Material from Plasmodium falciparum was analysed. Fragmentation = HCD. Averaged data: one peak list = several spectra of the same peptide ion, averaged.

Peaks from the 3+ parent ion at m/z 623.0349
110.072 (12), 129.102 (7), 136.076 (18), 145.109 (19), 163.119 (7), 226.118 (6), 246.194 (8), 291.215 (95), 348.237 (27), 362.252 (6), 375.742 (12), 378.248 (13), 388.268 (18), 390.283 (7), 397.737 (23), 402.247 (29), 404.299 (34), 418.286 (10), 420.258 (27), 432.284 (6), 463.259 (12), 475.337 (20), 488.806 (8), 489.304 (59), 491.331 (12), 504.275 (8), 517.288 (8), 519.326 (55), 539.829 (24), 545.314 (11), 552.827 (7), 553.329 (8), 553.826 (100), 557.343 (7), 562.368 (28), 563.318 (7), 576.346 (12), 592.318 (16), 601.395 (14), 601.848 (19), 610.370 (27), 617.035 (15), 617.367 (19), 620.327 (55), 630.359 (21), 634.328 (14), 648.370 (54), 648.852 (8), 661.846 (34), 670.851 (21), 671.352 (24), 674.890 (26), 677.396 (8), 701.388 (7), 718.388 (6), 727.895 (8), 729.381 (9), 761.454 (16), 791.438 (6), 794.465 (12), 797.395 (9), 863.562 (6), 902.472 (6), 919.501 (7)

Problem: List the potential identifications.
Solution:
- (itraq4)-LK(itraq4)YGLNELEVEK(itraq4): 99%

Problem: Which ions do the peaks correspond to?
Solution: imm. Y 136.076, tag ion 145.109, y(1) 291.215, b(4)^2 375.742, y(2)-H2O 402.247, y(2) 420.258, b(5)^2 432.284, b(6)^2 489.304, y(3) 519.326, b(7)-NH3^2 545.314, b(7)^2 553.826, b(8)^2 610.370, precursor-H2O^3 617.035, precursor-H2O^3 13C 617.367, y(4)-H2O 630.359, y(4) 648.370, b(9)^2 674.890, y(5) 761.454, b(5) 863.562

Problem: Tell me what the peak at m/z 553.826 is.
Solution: What appears at m/z 553.826 is b(7)^2, namely the first 7 residues (LKYGLNE), charge 2+.

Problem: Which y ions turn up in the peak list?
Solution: y1, y2, y3, y4 and y5.

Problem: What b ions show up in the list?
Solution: b4, b5, b6, b7, b8 and b9.